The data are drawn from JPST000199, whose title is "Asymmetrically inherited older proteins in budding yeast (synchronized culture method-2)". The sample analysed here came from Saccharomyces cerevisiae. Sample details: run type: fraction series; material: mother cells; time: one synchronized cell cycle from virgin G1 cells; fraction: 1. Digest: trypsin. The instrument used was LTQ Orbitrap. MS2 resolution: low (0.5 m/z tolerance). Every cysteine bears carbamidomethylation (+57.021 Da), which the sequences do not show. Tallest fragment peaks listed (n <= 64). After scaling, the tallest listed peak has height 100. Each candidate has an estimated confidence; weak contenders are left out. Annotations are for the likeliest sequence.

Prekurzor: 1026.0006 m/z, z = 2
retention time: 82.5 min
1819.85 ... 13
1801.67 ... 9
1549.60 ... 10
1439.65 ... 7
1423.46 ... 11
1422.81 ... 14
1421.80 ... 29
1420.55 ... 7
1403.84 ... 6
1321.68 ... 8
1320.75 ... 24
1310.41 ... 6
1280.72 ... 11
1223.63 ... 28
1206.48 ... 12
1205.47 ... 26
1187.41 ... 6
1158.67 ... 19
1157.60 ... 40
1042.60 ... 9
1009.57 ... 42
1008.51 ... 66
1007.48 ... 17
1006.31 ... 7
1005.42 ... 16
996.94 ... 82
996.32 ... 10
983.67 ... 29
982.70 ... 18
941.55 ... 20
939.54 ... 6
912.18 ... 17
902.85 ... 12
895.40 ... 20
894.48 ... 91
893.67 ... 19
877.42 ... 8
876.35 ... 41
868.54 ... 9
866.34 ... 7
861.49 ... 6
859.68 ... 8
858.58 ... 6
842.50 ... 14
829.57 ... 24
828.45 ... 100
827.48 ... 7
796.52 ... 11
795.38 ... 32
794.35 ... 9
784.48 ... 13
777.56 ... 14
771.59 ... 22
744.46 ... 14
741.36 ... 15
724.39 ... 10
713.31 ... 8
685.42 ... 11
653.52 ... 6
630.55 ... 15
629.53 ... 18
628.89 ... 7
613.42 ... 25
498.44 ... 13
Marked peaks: y4 498.44 | y5 613.42 | b6-H2O 713.31 | y6-NH3 724.39 | y6 741.36 | y7 828.45 | y7 M+1 829.57 | y14-H2O²⁺ 859.68 | a7 866.34 | y14²⁺ 868.54 | b7-H2O 876.35 | b7 894.48 | b7 M+1 895.40 | y15²⁺ 912.18 | y8 941.55 | y9 1042.60 | y10 1157.60 | y10 M+1 1158.67 | b10 1223.63 | y11 1320.75 | y11 M+1 1321.68 | y12-H2O 1403.84 | y12 1421.80 | y12 M+1 1422.81
Best candidate: VESWQTYDTISQDFLGR[Label:13C(6)]
Confidence: 99%
Other candidates: -
PTMs: a heavy SILAC label on R17
Chemical formula: C85[13C]6H133N23O31
Theoretical neutral mass: 2049.9739 Da
Share of listed intensity explained: 47%
Cleavages seen: 11 of 16
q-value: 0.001
Taxon: Saccharomyces cerevisiae
Precursor neutral mass: 2049.987 Da
Stretches of unproven order: V1-E2, W4-Q5, F14-R17